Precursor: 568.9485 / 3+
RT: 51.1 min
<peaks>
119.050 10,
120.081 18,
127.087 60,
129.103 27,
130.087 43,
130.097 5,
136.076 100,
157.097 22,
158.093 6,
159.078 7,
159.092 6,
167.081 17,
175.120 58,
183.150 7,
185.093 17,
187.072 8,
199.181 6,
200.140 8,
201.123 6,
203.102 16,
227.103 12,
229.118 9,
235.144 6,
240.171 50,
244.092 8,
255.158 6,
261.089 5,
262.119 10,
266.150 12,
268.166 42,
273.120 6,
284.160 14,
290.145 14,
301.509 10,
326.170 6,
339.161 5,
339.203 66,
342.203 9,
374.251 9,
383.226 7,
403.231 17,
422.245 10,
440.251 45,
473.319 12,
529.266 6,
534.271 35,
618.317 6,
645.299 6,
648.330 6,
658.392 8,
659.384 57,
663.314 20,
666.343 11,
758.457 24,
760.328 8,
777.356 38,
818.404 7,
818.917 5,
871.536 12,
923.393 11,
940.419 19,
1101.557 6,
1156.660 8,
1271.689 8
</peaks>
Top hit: (+57.02)-PIATPEVYNEMLDR, 0.75
Precursor neutral mass: 1703.824 Da
Labelled peaks: [(127.087, "a1"), (136.076, "Imm-Y"), (158.093, "y1-17"), (175.120, "y1"), (201.123, "internal EV-28"), (227.103, "internal PE"), (229.118, "internal EV"), (240.171, "a2"), (244.092, "internal NE"), (261.089, "internal EM"), (268.166, "b2"), (273.120, "y2-17"), (290.145, "y2"), (326.170, "internal PEV"), (339.203, "b3"), (383.226, "internal IATP"), (403.231, "y3"), (440.251, "b4"), (534.271, "y4"), (645.299, "y5-18"), (648.330, "b6-18"), (663.314, "y5"), (666.343, "b6"), (760.328, "y6-17"), (777.356, "y6"), (923.393, "y7-17"), (940.419, "y7")]

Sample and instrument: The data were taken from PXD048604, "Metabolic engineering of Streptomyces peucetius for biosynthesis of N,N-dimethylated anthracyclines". organism=Streptomyces peucetius subsp. caesius. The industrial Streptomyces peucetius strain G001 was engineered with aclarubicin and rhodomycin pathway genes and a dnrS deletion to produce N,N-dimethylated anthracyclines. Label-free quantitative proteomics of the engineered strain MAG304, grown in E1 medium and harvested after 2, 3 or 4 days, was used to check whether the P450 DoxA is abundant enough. The proteins were cleaved with trypsin. The mass spectrometer used was Q Exactive HF, with HCD as the fragmentation method.